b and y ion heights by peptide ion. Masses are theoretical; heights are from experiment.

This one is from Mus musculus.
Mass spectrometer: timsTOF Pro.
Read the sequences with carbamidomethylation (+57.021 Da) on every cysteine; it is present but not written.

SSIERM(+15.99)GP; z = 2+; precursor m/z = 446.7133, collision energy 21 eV
[417.198,24] b4+
[476.229,43] y4+
[573.299,57] b5+
[605.271,100] y5+
[718.355,92] y6+
[720.334,50] b6+
[777.356,33] b7+
[805.387,41] y7+

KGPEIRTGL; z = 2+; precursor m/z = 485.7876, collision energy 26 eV
[412.219,5] b4+
[446.272,6] y4+
[525.303,4] b5+
[559.356,26] y5+
[681.404,4] b6+
[688.399,20] y6+
[782.452,4] b7+
[785.452,54] y7+
[839.473,4] b8+
[842.473,100] y8+

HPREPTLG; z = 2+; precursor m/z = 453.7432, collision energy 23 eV
[387.224,12] y4+
[391.220,10] b3+
[520.263,15] b4+
[617.315,17] b5+
[672.367,17] y6+
[718.363,24] b6+
[769.420,100] y7+
[831.447,15] b7+

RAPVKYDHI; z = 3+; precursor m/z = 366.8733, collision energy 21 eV
[325.198,32] b3+
[338.177,20] y5++
[384.188,88] y3+
[415.730,42] b7++
[424.267,71] b4+
[484.259,52] b8++
[547.251,100] y4+
[552.362,42] b5+
[675.346,83] y5+
[715.425,31] b6+
[774.414,38] y6+
[830.452,15] b7+
[871.467,20] y7+

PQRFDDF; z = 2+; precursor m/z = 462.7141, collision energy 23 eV
[382.220,38] b3+
[529.288,26] b4+
[543.209,16] y4+
[644.315,55] b5+
[699.310,69] y5+
[759.342,58] b6+
[827.368,100] y6+

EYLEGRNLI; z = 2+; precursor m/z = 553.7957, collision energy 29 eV
[359.229,7] y3+
[406.197,16] b3+
[515.330,15] y4+
[535.240,23] b4+
[572.352,71] y5+
[701.394,100] y6+
[748.362,17] b6+
[814.478,56] y7+
[862.405,13] b7+
[975.489,10] b8+
[977.541,11] y8+

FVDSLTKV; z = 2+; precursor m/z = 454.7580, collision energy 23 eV
[347.229,11] y3+
[362.171,22] b3+
[449.203,14] b4+
[460.313,17] y4+
[547.345,16] y5+
[562.287,11] b5+
[662.372,100] y6+
[663.335,12] b6+
[761.440,38] y7+
[791.430,3] b7+

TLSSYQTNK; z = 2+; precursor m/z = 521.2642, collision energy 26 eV
[302.171,51] b3+
[362.203,25] y3+
[490.262,34] y4+
[653.325,17] y5+
[740.357,27] y6+
[827.389,100] y7+
[940.473,21] y8+

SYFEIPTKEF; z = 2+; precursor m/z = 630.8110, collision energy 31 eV
[398.171,47] b3+
[423.224,65] y3+
[527.214,100] b4+
[621.324,96] y5+
[640.298,50] b5+
[734.408,48] y6+
[863.451,83] y7+
[1010.519,72] y8+
[1095.536,30] b9+

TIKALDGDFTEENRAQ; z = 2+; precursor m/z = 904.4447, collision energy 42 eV
[414.271,100] b4+
[617.300,43] y5+
[642.382,79] b6+
[746.343,97] y6+
[814.430,89] b8+
[847.390,38] y7+
[961.499,69] b9+
[994.459,51] y8+

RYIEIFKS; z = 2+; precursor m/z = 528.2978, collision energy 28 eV
[381.213,34] y3+
[433.256,46] b3+
[494.297,32] y4+
[562.298,100] b4+
[623.340,37] y5+
[675.382,73] b5+
[736.424,31] y6+
[822.451,93] b6+

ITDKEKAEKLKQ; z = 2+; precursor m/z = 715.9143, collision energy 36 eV
[388.255,24] y3+
[458.261,25] b4+
[516.350,41] y4+
[587.304,28] b5+
[645.393,32] y5+
[715.398,27] b6+
[716.430,100] y6+
[786.436,17] b7+
[844.525,17] y7+
[915.478,5] b8+
[973.568,20] y8+
[1043.573,25] b9+

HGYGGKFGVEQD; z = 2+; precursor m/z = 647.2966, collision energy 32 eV
[415.172,65] b4+
[600.289,74] b6+
[694.304,52] y6+
[747.357,55] b7+
[879.421,86] y8+
[903.447,100] b9+
[936.442,91] y9+
[1032.490,43] b10+
[1099.505,57] y10+

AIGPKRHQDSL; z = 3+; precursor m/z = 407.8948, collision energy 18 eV
[334.161,17] y3+
[380.732,29] b7++
[462.219,15] y4+
[490.767,27] y8++
[502.275,32] b9++
[519.278,100] y9++
[545.791,36] b10++
[575.820,29] y10++
[755.379,16] y6+
[883.474,8] y7+